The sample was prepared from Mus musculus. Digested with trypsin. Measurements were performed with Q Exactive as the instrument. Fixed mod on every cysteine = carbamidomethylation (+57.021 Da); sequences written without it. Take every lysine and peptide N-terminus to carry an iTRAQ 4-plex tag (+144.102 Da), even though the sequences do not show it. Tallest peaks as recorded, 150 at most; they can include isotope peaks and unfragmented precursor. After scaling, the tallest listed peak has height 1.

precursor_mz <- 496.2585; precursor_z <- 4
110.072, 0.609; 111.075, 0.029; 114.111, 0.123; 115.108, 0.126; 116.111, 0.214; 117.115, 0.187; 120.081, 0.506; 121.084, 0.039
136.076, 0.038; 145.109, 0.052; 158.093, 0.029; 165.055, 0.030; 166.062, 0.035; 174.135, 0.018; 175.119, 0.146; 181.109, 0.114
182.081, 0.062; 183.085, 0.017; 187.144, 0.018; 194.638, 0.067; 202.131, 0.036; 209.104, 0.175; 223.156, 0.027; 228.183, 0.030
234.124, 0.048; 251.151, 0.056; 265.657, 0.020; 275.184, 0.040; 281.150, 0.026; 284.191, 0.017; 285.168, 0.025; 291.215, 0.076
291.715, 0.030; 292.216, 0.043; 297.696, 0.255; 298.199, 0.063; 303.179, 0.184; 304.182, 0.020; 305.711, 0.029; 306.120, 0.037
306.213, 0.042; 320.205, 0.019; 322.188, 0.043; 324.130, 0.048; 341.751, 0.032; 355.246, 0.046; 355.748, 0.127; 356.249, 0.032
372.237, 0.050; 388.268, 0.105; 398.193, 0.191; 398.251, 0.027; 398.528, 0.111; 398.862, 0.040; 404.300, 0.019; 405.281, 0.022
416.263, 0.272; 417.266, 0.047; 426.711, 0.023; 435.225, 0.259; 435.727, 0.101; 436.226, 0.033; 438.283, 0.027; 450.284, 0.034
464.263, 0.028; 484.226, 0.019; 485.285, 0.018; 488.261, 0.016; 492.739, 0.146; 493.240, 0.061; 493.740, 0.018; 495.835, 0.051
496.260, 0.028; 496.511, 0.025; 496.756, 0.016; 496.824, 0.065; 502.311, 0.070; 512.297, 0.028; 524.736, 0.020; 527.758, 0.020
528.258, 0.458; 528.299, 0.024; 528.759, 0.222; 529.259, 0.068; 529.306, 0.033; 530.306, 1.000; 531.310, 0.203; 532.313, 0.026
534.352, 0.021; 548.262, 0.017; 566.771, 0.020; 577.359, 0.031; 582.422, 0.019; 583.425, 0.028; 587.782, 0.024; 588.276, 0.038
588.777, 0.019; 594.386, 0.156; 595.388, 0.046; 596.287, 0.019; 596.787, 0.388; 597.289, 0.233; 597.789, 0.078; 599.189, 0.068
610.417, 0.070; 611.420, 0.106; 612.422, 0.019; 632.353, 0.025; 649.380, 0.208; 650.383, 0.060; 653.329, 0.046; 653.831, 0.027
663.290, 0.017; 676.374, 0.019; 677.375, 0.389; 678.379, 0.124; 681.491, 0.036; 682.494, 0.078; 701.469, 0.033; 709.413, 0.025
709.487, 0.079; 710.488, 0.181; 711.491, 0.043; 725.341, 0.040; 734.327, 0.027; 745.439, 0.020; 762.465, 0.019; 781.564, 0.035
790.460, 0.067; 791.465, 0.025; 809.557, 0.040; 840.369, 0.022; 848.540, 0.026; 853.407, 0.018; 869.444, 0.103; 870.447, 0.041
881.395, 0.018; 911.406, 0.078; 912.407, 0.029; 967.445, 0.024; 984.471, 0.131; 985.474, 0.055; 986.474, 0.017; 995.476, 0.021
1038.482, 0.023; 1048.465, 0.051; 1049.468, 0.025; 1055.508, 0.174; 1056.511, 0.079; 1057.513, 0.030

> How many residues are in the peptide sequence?
It has 14 residues.

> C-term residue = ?
Arginine [R].

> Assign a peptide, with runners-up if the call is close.
GTINFLHADCDKFR 99%

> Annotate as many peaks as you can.
- imm(H), 110.07
- imm(H) M+1, 111.08
- reporter ion, 114.11
- reporter ion, 115.11
- reporter ion, 116.11
- reporter ion, 117.12
- imm(F), 120.08
- imm(F) M+1, 121.08
- whole tag, 145.11
- y1-NH3, 158.09
- a1, 174.14
- y1, 175.12
- internal HA-CO, 181.11
- b1, 202.13
- internal HA, 209.10
- internal LH-CO, 223.16
- internal LH, 251.15
- a2, 275.18
- b2-H2O, 285.17
- y3 2+, 297.70
- y3 2+ M+1, 298.20
- b2, 303.18
- b2 M+1, 304.18
- y2, 322.19
- internal HAD, 324.13
- a3, 388.27
- y8 3+, 398.19
- b3-H2O, 398.25
- y8 3+ M+1, 398.53
- y8 3+ M+2, 398.86
- b3, 416.26
- b3 M+1, 417.27
- y5-NH3 2+, 426.71
- y5 2+, 435.23
- y5 2+ M+1, 435.73
- y5 2+ M+2, 436.23
- b7 2+, 464.26
- y6-NH3 2+, 484.23
- y6 2+, 492.74
- y6 2+ M+1, 493.24
- y6 2+ M+2, 493.74
- precursor 4+, 496.26
- precursor 4+ M+1, 496.51
- a4, 502.31
- b4-H2O, 512.30
- y7 2+, 528.26
- y7 2+ M+1, 528.76
- y7 2+ M+2, 529.26
- b4, 530.31
- b4 M+1, 531.31
- b4 M+2, 532.31
- internal CDK, 548.26
- y3-NH3, 577.36
- y8-H2O 2+, 587.78
- y8-NH3 2+, 588.28
- y8-NH3 2+ M+1, 588.78
- y3, 594.39
- y3 M+1, 595.39
- y8 2+, 596.79
- y8 2+ M+1, 597.29
- y8 2+ M+2, 597.79
- a5, 649.38
- a5 M+1, 650.38
- y9 2+, 653.33
- y9 2+ M+1, 653.83
- internal DCDK, 663.29
- b5, 677.38
- b5 M+1, 678.38
- y4, 709.41
- a6, 762.47
- b6, 790.46
- b6 M+1, 791.47
- y5, 869.44
- y5 M+1, 870.45
- y6-NH3, 967.45
- y6, 984.47
- y6 M+1, 985.47
- y6 M+2, 986.47
- y7-NH3, 1038.48
- y7, 1055.51
- y7 M+1, 1056.51
- y7 M+2, 1057.51